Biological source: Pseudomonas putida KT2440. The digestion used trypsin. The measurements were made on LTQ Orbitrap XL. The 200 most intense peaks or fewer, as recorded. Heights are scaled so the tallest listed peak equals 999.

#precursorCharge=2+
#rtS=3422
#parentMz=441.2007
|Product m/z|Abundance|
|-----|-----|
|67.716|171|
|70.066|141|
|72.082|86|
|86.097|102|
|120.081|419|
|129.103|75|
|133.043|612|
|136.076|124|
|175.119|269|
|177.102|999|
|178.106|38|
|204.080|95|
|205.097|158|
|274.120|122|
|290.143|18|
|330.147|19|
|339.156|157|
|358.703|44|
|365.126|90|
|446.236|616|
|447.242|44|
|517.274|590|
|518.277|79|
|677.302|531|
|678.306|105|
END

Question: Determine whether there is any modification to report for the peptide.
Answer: Yes, report carbamidomethylation on C3.

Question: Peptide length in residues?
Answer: Peptide length = 8 residues.

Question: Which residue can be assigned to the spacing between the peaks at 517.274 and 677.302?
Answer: The residue mass of cysteine (C) with carbamidomethylation is 160.031, which matches the gap of 160.028.

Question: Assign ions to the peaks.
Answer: 72.082 [immonium V] | 120.081 [immonium F] | 133.043 [immonium C(cam)] | 175.119 [y1] | 177.102 [a2] | 178.106 [a2 isotope] | 205.097 [b2] | 290.143 [y2] | 330.147 [y6-H2O++] | 339.156 [y6++] | 365.126 [b3] | 446.236 [y4] | 447.242 [y4 isotope] | 517.274 [y5] | 518.277 [y5 isotope] | 677.302 [y6] | 678.306 [y6 isotope]

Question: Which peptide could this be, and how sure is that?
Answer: {"GFC(+57.02)AGVDR": "near certain"}

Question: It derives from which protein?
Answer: 4-hydroxy-3-methylbut-2-enyl diphosphate reductase (ispH, Q88Q89), residues 10 to 17.

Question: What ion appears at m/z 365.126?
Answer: m/z 365.126 is assigned as b3, that is, the first 3 residues (GFC), charge 1+.

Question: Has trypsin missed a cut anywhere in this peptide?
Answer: None present.

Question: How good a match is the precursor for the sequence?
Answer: m/z (calc) = 441.2003; error = +0.8 ppm.